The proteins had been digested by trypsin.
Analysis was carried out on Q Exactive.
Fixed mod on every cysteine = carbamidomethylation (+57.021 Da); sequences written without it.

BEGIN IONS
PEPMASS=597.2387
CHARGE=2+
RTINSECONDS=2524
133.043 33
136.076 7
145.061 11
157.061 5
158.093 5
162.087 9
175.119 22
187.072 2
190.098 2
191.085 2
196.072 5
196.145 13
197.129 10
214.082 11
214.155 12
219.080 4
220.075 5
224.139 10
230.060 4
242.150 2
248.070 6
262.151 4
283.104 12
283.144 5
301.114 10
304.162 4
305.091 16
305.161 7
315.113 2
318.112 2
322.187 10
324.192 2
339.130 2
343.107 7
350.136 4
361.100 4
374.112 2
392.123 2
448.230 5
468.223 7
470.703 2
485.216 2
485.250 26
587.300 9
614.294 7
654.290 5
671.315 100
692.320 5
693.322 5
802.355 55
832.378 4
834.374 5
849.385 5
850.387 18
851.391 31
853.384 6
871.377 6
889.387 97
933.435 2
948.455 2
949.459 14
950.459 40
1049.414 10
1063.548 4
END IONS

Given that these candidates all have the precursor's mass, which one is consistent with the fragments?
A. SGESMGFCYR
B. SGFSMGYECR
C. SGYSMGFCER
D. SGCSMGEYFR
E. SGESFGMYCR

D

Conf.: confident
Explained peaks: 175.12 y1; 322.19 y2; 485.25 y3; 614.29 y4; 671.32 y5; 802.36 y6; 889.39 y7; 1049.41 y8; 145.06 b2; 305.09 b3; 392.12 b4; 158.09 y1-NH3; 305.16 y2-NH3; 468.22 y3-NH3; 654.29 y5-NH3; 871.38 y7-H2O; 374.11 b4-H2O; 187.07 internal-GE; 191.09 internal-SM-CO; 219.08 internal-SM; 220.08 internal-CS-CO; 230.06 internal-CS-H2O; 248.07 internal-CS; 318.11 internal-MGE; 350.14 internal-GEY; 133.04 imm. C(cam); 136.08 imm. Y